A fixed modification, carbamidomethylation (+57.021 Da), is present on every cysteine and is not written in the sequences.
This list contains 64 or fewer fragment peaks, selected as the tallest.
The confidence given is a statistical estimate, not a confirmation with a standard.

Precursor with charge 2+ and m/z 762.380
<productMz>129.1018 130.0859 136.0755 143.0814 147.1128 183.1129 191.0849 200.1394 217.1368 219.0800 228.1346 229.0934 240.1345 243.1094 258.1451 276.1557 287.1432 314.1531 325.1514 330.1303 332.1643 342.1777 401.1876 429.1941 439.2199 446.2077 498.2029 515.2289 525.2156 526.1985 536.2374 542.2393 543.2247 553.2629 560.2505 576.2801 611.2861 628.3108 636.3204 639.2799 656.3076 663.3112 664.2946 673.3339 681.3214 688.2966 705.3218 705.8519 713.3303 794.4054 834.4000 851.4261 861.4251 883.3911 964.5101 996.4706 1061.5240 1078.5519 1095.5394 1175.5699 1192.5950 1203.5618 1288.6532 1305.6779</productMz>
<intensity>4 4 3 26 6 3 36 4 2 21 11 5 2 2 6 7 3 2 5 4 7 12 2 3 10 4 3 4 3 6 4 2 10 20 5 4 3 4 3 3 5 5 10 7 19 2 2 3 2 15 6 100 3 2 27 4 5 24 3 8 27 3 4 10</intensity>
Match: SMLNNLGLQNYEK, very high
Mods: none
Formula: C65H106N18O22S
Monoisotopic mass: 1522.7450 Da
Matched intensity: 81%
Backbone bonds with an ion: 11 of 12
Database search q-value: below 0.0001
Neutral mass: 1522.745 Da
Residues the ladder does not order: S1-M2
Matched peaks:
| m/z | ion |
|---|---|
| 129.1018 | y1-H2O |
| 130.0859 | y1-NH3 |
| 136.0755 | Imm-Y |
| 147.1128 | y1 |
| 191.0849 | a2 |
| 200.1394 | internal-LN-CO |
| 219.0800 | b2 |
| 228.1346 | internal-LN |
| 229.0934 | internal-NN |
| 243.1094 | internal-QN |
| 258.1451 | y2-H2O |
| 276.1557 | y2 |
| 314.1531 | b3-H2O |
| 332.1643 | b3 |
| 342.1777 | internal-LNN |
| 439.2199 | y3 |
| 446.2077 | b4 |
| 536.2374 | y4-NH3 |
| 542.2393 | b5-H2O |
| 543.2247 | b5-NH3 |
| 553.2629 | y4 |
| 560.2505 | b5 |
| 656.3076 | b6-NH3 |
| 663.3112 | y5-H2O |
| 664.2946 | y5-NH3 |
| 673.3339 | b6 |
| 681.3214 | y5 |
| 713.3303 | b7-NH3 |
| 794.4054 | y6 |
| 834.4000 | y7-NH3 |
| 851.4261 | y7 |
| 964.5101 | y8 |
| 1061.5240 | y9-NH3 |
| 1078.5519 | y9 |
| 1175.5699 | y10-NH3 |
| 1192.5950 | y10 |
| 1288.6532 | y11-NH3 |
| 1305.6779 | y11 |

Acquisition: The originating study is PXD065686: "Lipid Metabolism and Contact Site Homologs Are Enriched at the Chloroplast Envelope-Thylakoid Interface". The sample is from Lathyrus oleraceus. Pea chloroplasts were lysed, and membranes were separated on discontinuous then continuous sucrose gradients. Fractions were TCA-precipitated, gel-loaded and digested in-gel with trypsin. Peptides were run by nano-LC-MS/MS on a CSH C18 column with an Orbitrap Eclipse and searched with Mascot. Recorded for this sample: material: chloroplast membrane fraction; extract: sucrose gradient membrane fraction, in-gel tryptic digest. Cleaved with trypsin. Spectra from Orbitrap Eclipse.